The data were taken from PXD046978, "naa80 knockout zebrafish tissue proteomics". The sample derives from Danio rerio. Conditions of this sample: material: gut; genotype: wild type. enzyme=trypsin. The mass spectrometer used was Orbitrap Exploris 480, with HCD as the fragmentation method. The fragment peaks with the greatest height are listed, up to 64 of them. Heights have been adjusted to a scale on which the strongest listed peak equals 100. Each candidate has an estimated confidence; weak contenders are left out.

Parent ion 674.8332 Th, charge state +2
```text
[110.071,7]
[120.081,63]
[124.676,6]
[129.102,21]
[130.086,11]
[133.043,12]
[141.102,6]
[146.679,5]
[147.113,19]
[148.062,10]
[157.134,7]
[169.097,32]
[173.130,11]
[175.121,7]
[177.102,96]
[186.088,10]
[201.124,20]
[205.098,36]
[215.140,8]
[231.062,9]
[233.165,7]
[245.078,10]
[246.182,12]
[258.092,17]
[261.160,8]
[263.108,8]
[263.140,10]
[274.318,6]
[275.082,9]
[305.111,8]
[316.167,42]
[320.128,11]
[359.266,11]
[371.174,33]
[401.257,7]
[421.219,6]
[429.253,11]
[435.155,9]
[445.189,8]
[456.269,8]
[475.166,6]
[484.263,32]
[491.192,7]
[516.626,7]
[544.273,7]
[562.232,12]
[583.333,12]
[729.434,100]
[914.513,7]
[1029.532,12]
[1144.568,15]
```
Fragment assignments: 147.113 = y1, 246.182 = y2, 359.266 = y3, 729.434 = y6, 429.253 = y7++, 914.513 = y8, 1029.532 = y9, 1144.568 = y10, 205.098 = b2, 320.128 = b3, 435.155 = b4, 129.102 = y1-H2O, 130.086 = y1-NH3, 177.102 = a2, 186.088 = int(GQ), 231.062 = int(DD), 258.092 = int(PC(+57.02)), 371.174 = int(PC(+57.02)L), 484.263 = int(PC(+57.02)LI), 120.081 = imm. F, 133.043 = imm. C(cam)
Candidate peptides:
1. GFDDGQPC(+57.02)LIVK | very high, 99%
PTMs: carbamidomethylation on C8 | Calculated mass: 1347.6493 Da | Mass error: +1.9 ppm | Matched intensity: 64% | Bonds covered: 8 of 11 | Protein's organism: Danio rerio | Neutral mass: 1347.652 Da | Cleavage: one end was not made by the enzyme | Order not fixed by the main ion series: G1-F2, P7-L9